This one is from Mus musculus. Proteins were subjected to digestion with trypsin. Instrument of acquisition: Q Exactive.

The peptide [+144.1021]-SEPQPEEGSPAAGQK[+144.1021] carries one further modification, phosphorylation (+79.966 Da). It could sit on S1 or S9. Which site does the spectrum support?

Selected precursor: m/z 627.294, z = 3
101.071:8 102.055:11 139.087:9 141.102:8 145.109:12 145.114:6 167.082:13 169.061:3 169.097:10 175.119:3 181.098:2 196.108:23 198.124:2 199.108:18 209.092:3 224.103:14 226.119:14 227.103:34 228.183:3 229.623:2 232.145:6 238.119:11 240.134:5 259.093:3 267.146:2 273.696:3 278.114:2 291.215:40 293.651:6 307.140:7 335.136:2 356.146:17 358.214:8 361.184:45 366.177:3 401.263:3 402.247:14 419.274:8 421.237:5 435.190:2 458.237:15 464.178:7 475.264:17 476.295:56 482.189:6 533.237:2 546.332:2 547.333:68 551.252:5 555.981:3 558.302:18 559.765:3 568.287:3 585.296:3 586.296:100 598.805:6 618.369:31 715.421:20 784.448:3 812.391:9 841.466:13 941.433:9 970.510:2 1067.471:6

Evidence: b2 at 361.184, b3 at 458.237 and b4 at 586.296. Fits S9. Does not fit S1. Site assignment: S9 ([+144.1021]-SEPQPEEGS[+79.9663]PAAGQK[+144.1021]).

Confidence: 0.99
Annotated peaks:
| m/z | ion |
|---|---|
| 101.071 | immonium Q |
| 102.055 | immonium E |
| 141.102 | internal PA-CO |
| 145.109 | tag ion |
| 169.097 | internal PA |
| 198.124 | internal PQ-CO |
| 199.108 | internal EP-CO |
| 209.092 | internal EP-H2O |
| 226.119 | internal PQ |
| 227.103 | internal EP |
| 240.134 | internal PAA |
| 259.093 | internal EE |
| 291.215 | y1 |
| 356.146 | internal PEE |
| 358.214 | y6++ |
| 361.184 | b2 |
| 401.263 | y2-H2O |
| 402.247 | y2-NH3 |
| 419.274 | y2 |
| 421.237 | y8-H3PO4++ |
| 458.237 | b3 |
| 476.295 | y3 |
| 547.333 | y4 |
| 558.302 | a4 |
| 568.287 | b4-H2O |
| 586.296 | b4 |
| 598.805 | y11-H3PO4++ |
| 618.369 | y5 |
| 715.421 | y6 |
| 784.448 | y7-H3PO4 |
| 812.391 | b6 |
| 841.466 | y8-H3PO4 |
| 941.433 | b7 |
| 970.510 | y9-H3PO4 |
| 1067.471 | b9-H3PO4 |